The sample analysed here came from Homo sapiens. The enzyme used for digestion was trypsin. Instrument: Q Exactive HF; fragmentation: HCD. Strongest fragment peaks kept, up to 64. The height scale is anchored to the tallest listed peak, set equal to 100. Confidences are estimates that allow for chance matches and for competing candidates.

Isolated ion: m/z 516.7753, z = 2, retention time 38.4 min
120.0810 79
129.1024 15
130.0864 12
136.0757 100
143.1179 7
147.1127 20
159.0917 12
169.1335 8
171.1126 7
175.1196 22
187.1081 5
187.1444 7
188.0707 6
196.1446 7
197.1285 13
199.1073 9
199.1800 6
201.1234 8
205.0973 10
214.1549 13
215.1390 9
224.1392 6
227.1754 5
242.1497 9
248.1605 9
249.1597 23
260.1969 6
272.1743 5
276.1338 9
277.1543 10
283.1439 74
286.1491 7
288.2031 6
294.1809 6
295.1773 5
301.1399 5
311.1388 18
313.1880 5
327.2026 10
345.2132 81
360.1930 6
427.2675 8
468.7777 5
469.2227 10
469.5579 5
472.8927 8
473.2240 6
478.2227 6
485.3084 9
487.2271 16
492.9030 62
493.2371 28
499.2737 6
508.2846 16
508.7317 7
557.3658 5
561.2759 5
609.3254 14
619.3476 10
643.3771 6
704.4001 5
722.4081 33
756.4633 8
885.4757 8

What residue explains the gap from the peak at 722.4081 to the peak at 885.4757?
Taking the difference yields 163.0676, in agreement with tyrosine (Y), residue mass 163.0633.

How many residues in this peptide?
8 residues in total.

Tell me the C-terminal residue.
Lysine (K).

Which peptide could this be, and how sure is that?
FYLTYPTK
Probability correct: 0.99

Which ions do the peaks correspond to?
y1	147.1127
y2	248.1605
y3	345.2132
y5	609.3254
y6	722.4081
y7	885.4757
b2	311.1388
y1-H2O	129.1024
y1-NH3	130.0864
y3-H2O	327.2026
y6-H2O	704.4001
a2	283.1439
int. PT-CO	171.1126
int. LT-CO	187.1444
int. LT-H2O	197.1285
int. PT	199.1073
int. LT	215.1390
int. YL-CO	249.1597
int. YL	277.1543
imm(F)	120.0810
imm(Y)	136.0757